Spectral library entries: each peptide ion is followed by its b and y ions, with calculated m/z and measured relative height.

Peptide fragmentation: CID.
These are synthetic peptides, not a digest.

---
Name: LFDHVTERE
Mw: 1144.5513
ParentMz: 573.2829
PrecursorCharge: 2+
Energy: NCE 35
mass: [257.1264,261.1598,304.1616,317.1638,357.1845,376.1867,385.6932,421.7058,433.2041,443.2067,499.7563,513.2456,516.7409,534.2518,612.3140,633.3203,713.3617,770.3792,842.4043,885.4061,998.5054,1032.4745]
height: [0.8,8.6,13.7,0.4,0.6,11.7,52.5,0.6,10.9,77.2,53.7,21.8,56.5,100.0,35.4,68.6,5.6,38.8,6.7,48.3,1.4,3.2]
label: ["b4++","b2+","y2+","y5++","b6++","b3+","y6++","b7++","y3+","y7++","b8++","b4+","y8++","y4+","b5+","y5+","b6+","y6+","b7+","y7+","b8+","y8+"]

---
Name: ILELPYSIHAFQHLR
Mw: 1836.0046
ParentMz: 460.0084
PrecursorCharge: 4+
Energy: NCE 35
mass: [175.1190,185.1117,213.1346,227.1754,234.1345,277.1639,288.2030,341.1945,350.6981,356.2180,370.2052,386.2166,424.5596,425.2619,454.7461,469.3021,494.6053,511.2881,533.8002,537.6194,553.3205,554.8041,554.9716,566.3548,569.3188,575.3141,636.3358,684.8622,700.3889,729.4182,741.4042,771.4260,805.9255,816.4502,862.4676,908.4849]
height: [0.8,0.9,0.5,52.1,1.5,0.2,2.2,1.9,11.0,14.8,1.6,10.8,1.9,5.7,4.6,2.6,41.7,5.1,2.6,89.6,4.0,34.1,34.1,7.3,2.6,26.3,20.8,100.0,12.7,0.3,10.1,3.8,1.2,1.0,0.1,0.4]
label: ["y1+","y4+++","y3++","b2+","y5+++","y4++","y2+","y8+++","y5++","b3+","y9+++","y6++","y10+++","y3+","y7++","b4+","y12+++","y8++","b9++","y13+++","y4+","y9++","b14+++","b5+","b10++","y14+++","y10++","y11++","y5+","b6+","y12++","y6+","y13++","b7+","y14++","y7+"]

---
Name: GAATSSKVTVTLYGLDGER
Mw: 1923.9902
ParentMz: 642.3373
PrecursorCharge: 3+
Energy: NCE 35
mass: [200.1030,295.1506,301.1506,302.1585,304.1616,361.1830,388.1827,402.2165,405.1931,451.7507,461.7351,475.2147,476.2100,502.2746,512.2589,558.8166,561.7931,589.2940,603.3097,612.3170,646.3155,661.8512,668.8590,702.3781,725.4010,725.8986,769.4147,782.9145,803.4258,809.3788,811.4252,812.9307,863.4545,875.9465,898.9731,902.4942,922.4629,934.4916,1003.5419,1023.5106,1116.6259,1122.5790,1279.6892,1336.7107,1537.8220]
height: [0.4,0.9,1.2,0.6,3.7,36.3,1.2,1.0,12.5,5.6,6.9,5.9,31.3,10.2,10.4,59.1,5.6,29.5,8.8,6.6,5.0,2.6,22.2,8.3,32.7,32.7,4.0,38.1,4.8,100.0,13.5,4.5,23.4,13.3,5.0,9.9,5.0,1.1,6.7,4.7,9.1,0.6,0.1,0.5,0.3]
label: ["b3+","y5++","b4+","b7++","y2+","y3+","b5+","b9++","y7++","b10++","y8++","b6+","y4+","b11++","y9++","b12++","y10++","y5+","b7+","y11++","y6+","y12++","b14++","b8+","b15++","y13++","y14++","b16++","b9+","y7+","b17++","y15++","y16++","b18++","y17++","b10+","y8+","y18++","b11+","y9+","b12+","y10+","b13+","b14+","y14+"]

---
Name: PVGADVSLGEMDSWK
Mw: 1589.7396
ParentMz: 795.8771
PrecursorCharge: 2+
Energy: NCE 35
mass: [254.1499,325.1870,333.1921,420.2242,440.2140,483.2235,535.2511,539.2824,576.2737,626.3144,633.7872,666.2916,669.3057,697.8165,739.3985,747.3506,852.3557,925.4625,965.4397,1052.4717,1056.5031,1151.5402,1171.5299,1258.5620,1266.5671,1337.6042,1394.6256,1444.6414,1493.6941]
height: [5.0,9.9,4.6,12.0,27.9,0.8,8.9,18.9,3.3,8.4,1.7,18.5,1.7,5.0,14.4,8.8,69.3,10.6,31.6,100.0,5.2,44.1,15.4,5.8,27.6,7.2,61.0,5.5,4.0]
label: ["b3+","b4+","y2+","y3+","b5+","y8++","y4+","b6+","y10++","b7+","y11++","y5+","y12++","y13++","b8+","y14++","y7+","b10+","y8+","y9+","b11+","y10+","b12+","b13+","y11+","y12+","y13+","b14+","y14+"]

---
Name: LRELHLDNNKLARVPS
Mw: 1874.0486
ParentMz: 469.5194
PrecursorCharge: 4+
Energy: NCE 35
mass: [200.1212,203.1026,217.1309,257.5009,265.1583,270.1924,293.1678,302.1711,321.7003,325.1927,331.1822,369.1965,381.7347,385.7478,399.2350,409.5666,411.8948,439.2481,449.5895,455.2529,458.2722,492.9476,496.2696,499.7907,512.3191,525.3022,529.3093,535.9617,553.2911,557.3042,558.3250,587.9955,613.8462,617.3386,642.3933,649.3780,673.8806,682.3757,709.3992,738.9177,762.4621,770.4883,787.4497,803.4390,877.4890,884.5312,991.5320,1105.5748,1113.6011]
height: [0.1,8.2,0.1,0.1,0.1,2.3,0.1,3.5,26.8,36.8,0.1,0.1,11.3,4.2,33.6,5.3,5.3,28.7,59.3,12.6,12.1,65.7,15.0,16.1,14.3,8.9,100.0,1.0,29.9,18.2,14.1,1.5,60.4,32.3,61.1,14.6,0.5,2.9,0.4,0.2,4.4,1.2,0.1,0.1,2.7,0.1,1.1,0.7,0.1]
label: ["b3++","y2+","b5+++","y7+++","y5++","b2+","b7+++","y3+","y6++","b5++","b8+++","b9+++","b6++","y7++","b3+","y11+++","b10+++","b7++","b11+++","y12+++","y4+","y13+++","b8++","y9++","b4+","b13+++","y5+","y14+++","b9++","y10++","b14+++","y15+++","y11++","b10++","y6+","b5+","b11++","y12++","b12++","y13++","b6+","y7+","b13++","y14++","b7+","y8+","b8+","b9+","y10+"]

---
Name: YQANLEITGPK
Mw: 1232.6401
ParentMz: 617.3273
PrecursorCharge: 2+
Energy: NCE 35
mass: [244.1656,258.1630,292.1292,301.1870,363.1663,379.2263,402.2347,436.2478,471.7664,477.2092,515.3188,535.7957,590.2933,644.3614,719.3359,757.4454,832.4199,871.4883,933.4677,942.5255,990.4891,1070.5841,1087.5419]
height: [0.8,1.6,26.8,3.2,7.3,0.1,5.6,0.1,0.4,2.8,6.7,4.5,5.5,18.6,1.6,9.8,1.3,21.1,1.2,100.0,0.6,0.8,0.4]
label: ["y2+","y5++","b2+","y3+","b3+","y7++","y4+","y8++","y9++","b4+","y5+","y10++","b5+","y6+","b6+","y7+","b7+","y8+","b8+","y9+","b9+","y10+","b10+"]

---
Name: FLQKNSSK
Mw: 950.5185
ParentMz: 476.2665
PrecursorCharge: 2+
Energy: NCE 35
mass: [147.1128,218.1135,234.1448,259.1603,261.1598,282.1610,316.1818,321.1768,346.1903,359.6978,389.2183,402.7323,403.2138,435.2198,517.3133,563.3148,631.3562,691.3734,718.3882,804.4574,805.4203]
height: [3.6,0.1,10.4,0.1,22.5,0.5,0.3,5.8,14.9,0.2,10.0,34.7,34.7,23.8,2.4,45.3,4.0,100.0,3.9,7.2,13.1]
label: ["y1+","y4++","y2+","b4++","b2+","y5++","b5++","y3+","y6++","b6++","b3+","y7++","b7++","y4+","b4+","y5+","b5+","y6+","b6+","y7+","b7+"]

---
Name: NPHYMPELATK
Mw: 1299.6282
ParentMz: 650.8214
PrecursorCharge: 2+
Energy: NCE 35
mass: [212.1030,248.1605,319.1976,322.1365,349.1619,395.2124,432.2816,435.1842,476.7440,512.2252,545.2735,561.3243,593.7999,658.3770,740.3185,789.4175,869.3610,952.4808,982.4451,1053.4822,1089.5398,1154.5299,1186.5925]
height: [0.1,0.3,0.1,0.1,0.3,0.1,0.9,0.1,0.2,0.3,100.0,0.3,2.3,1.0,0.1,2.3,0.3,3.2,0.1,0.2,0.8,0.2,0.1]
label: ["b2+","y2+","y3+","b5++","b3+","y7++","y4+","b7++","y8++","b4+","y9++","y5+","y10++","y6+","b6+","y7+","b7+","y8+","b8+","b9+","y9+","b10+","y10+"]

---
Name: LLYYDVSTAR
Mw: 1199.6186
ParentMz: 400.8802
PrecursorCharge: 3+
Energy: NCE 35
mass: [174.1055,175.1190,217.6215,227.1754,246.1561,267.1557,347.2037,406.2009,434.2358,487.7325,533.3042,544.2745,553.3021,648.3311,668.3290,767.3974,854.4294]
height: [3.4,85.7,29.6,91.0,13.2,7.4,24.7,0.8,100.0,42.9,3.3,9.8,3.2,2.2,84.7,20.1,0.5]
label: ["y3++","y1+","y4++","b2+","y2+","y5++","y3+","y7++","y4+","y8++","y5+","y9++","b4+","y6+","b5+","b6+","b7+"]

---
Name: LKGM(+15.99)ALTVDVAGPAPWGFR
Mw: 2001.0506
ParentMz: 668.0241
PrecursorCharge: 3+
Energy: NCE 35
mass: [242.1863,259.1438,283.1477,299.2078,322.1874,331.6741,367.1927,379.2088,415.7190,415.7439,444.2298,446.2432,473.2573,479.7483,517.2803,522.7916,529.2825,558.3101,565.2881,586.7960,586.8208,630.3643,635.3472,636.3302,662.3409,670.8658,686.8541,719.3922,731.4120,733.3780,743.3961,778.9146,812.4318,830.4308,830.4804,852.4323,880.9431,887.4523,914.4767,945.5074,958.4894,1044.5758,1057.5577,1115.6129,1172.5847,1172.6344,1271.6531,1340.7242,1372.7008]
height: [1.6,0.7,0.4,1.7,1.7,23.4,2.9,5.8,49.5,49.5,46.1,1.8,5.6,17.4,8.2,19.8,12.7,29.6,7.0,53.1,53.1,10.6,1.1,10.0,55.1,0.1,0.4,3.2,4.0,7.0,2.6,2.0,3.6,100.0,100.0,12.1,5.8,72.3,4.9,10.6,23.1,8.6,1.3,19.9,28.2,28.2,0.2,1.7,0.2]
label: ["b2+","b5++","y4++","b3+","y2+","y5++","y6++","y3+","y7++","b8++","y8++","b4+","b9++","y9++","b5+","b10++","y10++","b11++","y4+","y11++","b12++","b6+","b13++","y12++","y5+","b14++","y13++","b15++","b7+","y6+","y14++","y15++","b16++","y7+","b8+","y16++","y17++","y8+","b18++","b9+","y9+","b10+","y10+","b11+","y11+","b12+","y12+","b14+","y13+"]

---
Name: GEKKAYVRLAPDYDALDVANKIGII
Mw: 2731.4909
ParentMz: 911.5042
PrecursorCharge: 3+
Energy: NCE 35
mass: [302.2074,315.1663,339.1845,414.2711,415.2915,443.2613,471.7846,514.2984,523.3113,528.3266,543.3865,558.8298,563.8452,607.3562,621.3586,657.4294,664.8697,677.3617,728.4665,746.4014,760.4037,776.4301,803.9149,808.9302,827.5349,839.4334,844.4487,895.9754,900.9907,932.5312,942.5618,953.4889,1003.0231,1028.5754,1038.5416,1045.6152,1055.6459,1095.5631,1110.1072,1116.6523,1126.6830,1145.6257,1159.6106,1209.6732,1213.7052,1216.1526,1241.7100,1244.6633,1273.7207,1301.2054,1328.7321,1338.2419,1404.7733,1491.7954,1606.8224,1616.8530]
height: [2.3,1.2,3.0,1.3,4.0,3.4,2.7,1.9,3.4,3.3,7.1,37.8,1.4,7.0,1.5,15.6,39.4,5.4,22.2,12.8,1.1,9.4,45.3,16.6,27.8,38.4,1.9,50.3,0.6,4.5,23.7,79.1,100.0,9.4,84.8,2.6,13.3,49.9,5.9,12.2,10.2,11.2,30.7,16.1,1.9,23.8,4.2,41.4,3.1,30.0,4.0,0.5,12.7,0.5,1.4,6.2]
label: ["y3+","b3+","b6++","y8++","y4+","b4+","y9++","b5+","b9++","y10++","y5+","b10++","y11++","b11++","y12++","y6+","b12++","b6+","y7+","b13++","y14++","b7+","b14++","y15++","y8+","b15++","y16++","b16++","y17++","b8+","y9+","b17++","b18++","y19++","b19++","b9+","y10+","b20++","y20++","b10+","y11+","y21++","b21++","y22++","b11+","b22++","y12+","b23++","y23++","b24++","b12+","y24++","y13+","b13+","b14+","y15+"]

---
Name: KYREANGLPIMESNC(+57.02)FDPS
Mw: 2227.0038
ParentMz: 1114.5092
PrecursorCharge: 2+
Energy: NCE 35
mass: [318.1296,448.2667,465.1980,515.2775,577.3093,625.2286,637.3397,648.3464,739.2715,745.3770,762.3893,802.3985,819.4108,826.3036,882.4138,932.4948,955.3462,955.9480,1013.4615,1029.5476,1050.4617,1061.9879,1086.3867,1142.6317,1199.4707,1273.6721,1296.5236,1402.7147,1409.6075,1466.6290,1489.7468,1580.6720,1603.7897,1651.7091,1763.8203,1780.7517,1910.8888,1936.8528]
height: [0.1,0.4,0.1,0.3,0.7,0.7,0.4,1.1,0.8,0.6,2.1,0.6,1.8,0.7,1.4,19.5,1.1,3.3,100.0,1.5,4.4,7.9,13.1,4.6,0.2,3.9,6.7,5.0,0.4,0.8,0.8,0.2,0.9,0.4,0.1,0.1,0.3,0.2]
label: ["y3+","b3+","y4+","b9++","b4+","y5+","b11++","b5+","y6+","b13++","b6+","b14++","b7+","y7+","b15++","b8+","y8+","b16++","b17++","b9+","y18++","b18++","y9+","b10+","y10+","b11+","y11+","b12+","y12+","y13+","b13+","y14+","b14+","y15+","b15+","y16+","b16+","y17+"]